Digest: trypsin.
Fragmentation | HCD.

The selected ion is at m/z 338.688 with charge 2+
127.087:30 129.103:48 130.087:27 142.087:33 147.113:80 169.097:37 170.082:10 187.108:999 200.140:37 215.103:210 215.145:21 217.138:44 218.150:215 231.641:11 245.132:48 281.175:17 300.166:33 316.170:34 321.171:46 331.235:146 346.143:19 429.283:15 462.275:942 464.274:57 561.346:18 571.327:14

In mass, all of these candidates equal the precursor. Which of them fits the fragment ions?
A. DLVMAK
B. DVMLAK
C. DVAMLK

B: DVMLAK. Counting the matched b and y ions gives 4 for A, 9 for B and 6 for C.

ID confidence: high
Ions assigned:
129.103: y1-H2O+
130.087: y1-NH3+
147.113: y1+
187.108: a2+
200.140: y2-H2O+
215.103: b2+
217.138: int ML-CO
218.150: y2+
231.641: y4++
245.132: int ML
281.175: y5++
316.170: int MLA
331.235: y3+
346.143: b3+
462.275: y4+
561.346: y5+